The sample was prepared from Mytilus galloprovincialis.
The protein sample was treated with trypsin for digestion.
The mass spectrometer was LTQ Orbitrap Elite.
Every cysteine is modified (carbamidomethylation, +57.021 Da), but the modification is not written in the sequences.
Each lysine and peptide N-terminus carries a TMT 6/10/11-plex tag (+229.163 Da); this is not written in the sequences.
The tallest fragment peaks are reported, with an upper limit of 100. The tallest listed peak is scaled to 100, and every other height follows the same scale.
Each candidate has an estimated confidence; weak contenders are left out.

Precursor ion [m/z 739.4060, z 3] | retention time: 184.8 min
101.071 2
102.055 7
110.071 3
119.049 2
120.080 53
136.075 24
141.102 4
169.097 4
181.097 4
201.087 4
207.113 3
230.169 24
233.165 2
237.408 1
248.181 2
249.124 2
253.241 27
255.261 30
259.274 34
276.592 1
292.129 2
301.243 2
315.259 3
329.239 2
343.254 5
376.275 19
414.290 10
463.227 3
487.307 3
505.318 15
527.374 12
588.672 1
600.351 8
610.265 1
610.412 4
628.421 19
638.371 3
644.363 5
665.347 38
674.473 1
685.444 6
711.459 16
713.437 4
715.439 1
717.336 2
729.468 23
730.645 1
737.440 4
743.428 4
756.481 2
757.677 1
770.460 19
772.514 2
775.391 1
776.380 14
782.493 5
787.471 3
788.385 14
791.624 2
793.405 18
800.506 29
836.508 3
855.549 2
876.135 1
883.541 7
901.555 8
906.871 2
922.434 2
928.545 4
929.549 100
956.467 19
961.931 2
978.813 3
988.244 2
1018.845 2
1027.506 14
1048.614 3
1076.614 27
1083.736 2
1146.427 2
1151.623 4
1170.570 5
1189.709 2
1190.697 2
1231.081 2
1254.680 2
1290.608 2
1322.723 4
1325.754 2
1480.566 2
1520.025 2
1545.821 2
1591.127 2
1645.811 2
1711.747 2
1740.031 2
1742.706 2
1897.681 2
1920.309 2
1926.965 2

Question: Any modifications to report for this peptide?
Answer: No modifications to list.

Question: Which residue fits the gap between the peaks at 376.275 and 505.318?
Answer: The gap is 129.043, which matches glutamate (E), residue mass 129.043.

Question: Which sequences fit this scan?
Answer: IALTTAEFLAYQCEK
Posterior probability: 99%

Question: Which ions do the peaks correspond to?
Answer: 376.275 = y1, 505.318 = y2, 665.347 = y3, 793.405 = y4, 956.467 = y5, 1027.506 = y6, 343.254 = b1, 414.290 = b2, 527.374 = b3, 628.421 = b4, 729.468 = b5, 800.506 = b6, 929.549 = b7, 1076.614 = b8, 1189.709 = b9, 487.307 = y2-H2O, 775.391 = y4-H2O, 776.380 = y4-NH3, 610.412 = b4-H2O, 711.459 = b5-H2O, 782.493 = b6-H2O, 315.259 = a1, 772.514 = a6, 901.555 = a7, 201.087 = internal-AE, 292.129 = internal-YQ, 101.071 = imm(Q), 102.055 = imm(E), 120.080 = imm(F), 136.075 = imm(Y), 230.169 = whole tag
Probably mixed in: GIAELGIYPAVDPLDSNSR, 3+, precursor 739.40. Ions: 463.227 = y4, 600.351 = b4, 713.437 = b5, 770.460 = b6, 788.385 = y7, 883.541 = b7, 1170.570 = y11